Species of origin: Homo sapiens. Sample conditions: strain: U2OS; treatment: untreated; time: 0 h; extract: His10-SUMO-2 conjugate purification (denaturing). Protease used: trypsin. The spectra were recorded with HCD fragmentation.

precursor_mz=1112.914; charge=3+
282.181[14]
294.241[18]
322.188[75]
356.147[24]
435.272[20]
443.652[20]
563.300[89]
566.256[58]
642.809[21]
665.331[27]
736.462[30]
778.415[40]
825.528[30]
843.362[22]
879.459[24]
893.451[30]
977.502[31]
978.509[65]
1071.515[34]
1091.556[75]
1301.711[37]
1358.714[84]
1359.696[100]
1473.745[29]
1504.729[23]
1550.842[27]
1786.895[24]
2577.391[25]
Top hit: FLQPLLIGELAPEEPSQDGPLNAQLVEDFR as its M+1 isotope - 90%
PTMs: none | Monoisotopic mass: 3334.7085 Da | Bonds covered: 11 of 29 | Taxon: Homo sapiens | Precursor neutral mass: 3335.720 Da (M+1 peak)
Ions assigned:
322.188 → y2
566.256 → y4
665.331 → y5
778.415 → y6
977.502 → y8
1091.556 → y9
1301.711 → y11
1358.714 → y12
1473.745 → y13
893.451 → y16 2+
825.528 → b7
1550.842 → b14
282.181 → LAP internal
356.147 → PEE internal
978.509 → y8 13C